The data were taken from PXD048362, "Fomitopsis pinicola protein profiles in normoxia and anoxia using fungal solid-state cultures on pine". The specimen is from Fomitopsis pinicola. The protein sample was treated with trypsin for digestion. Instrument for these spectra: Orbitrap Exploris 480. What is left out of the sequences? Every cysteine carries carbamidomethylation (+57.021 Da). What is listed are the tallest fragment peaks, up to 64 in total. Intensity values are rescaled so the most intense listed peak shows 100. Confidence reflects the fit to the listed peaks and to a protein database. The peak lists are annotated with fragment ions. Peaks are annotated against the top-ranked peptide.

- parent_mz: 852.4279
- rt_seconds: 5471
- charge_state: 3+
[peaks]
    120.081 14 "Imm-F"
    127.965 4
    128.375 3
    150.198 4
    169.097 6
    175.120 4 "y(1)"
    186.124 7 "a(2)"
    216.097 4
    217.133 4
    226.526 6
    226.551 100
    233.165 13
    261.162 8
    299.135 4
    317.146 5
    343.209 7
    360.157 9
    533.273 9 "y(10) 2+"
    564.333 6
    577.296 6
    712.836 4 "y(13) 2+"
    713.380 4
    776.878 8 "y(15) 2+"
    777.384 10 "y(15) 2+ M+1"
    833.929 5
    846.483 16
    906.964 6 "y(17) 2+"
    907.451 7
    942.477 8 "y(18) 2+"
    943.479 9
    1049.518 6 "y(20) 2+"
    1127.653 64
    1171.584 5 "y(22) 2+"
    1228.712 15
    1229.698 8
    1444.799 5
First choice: NVPFDVAFLGAPFDTGTSYRPGAR (highly likely, 90%)
Molecular formula: C117H171N31O34
Mass error: +0.5 ppm
Intensity explained: 20%
Bonds covered: 8 of 23
Precursor neutral mass: 2554.262 Da
Order taken from the database: N1-V2, P3-F4, D5-V6, F8-L9, G10-A11, P12-D14, T15-A23
Likely interfering peptide: FISQTPAILNYLAPR (2+, m/z 852.48): 261.162 [b(2)], 343.209 [y(3)], 577.296 [b(5)], 846.483 [y(7)], 1127.653 [y(10)], 1228.712 [y(11)]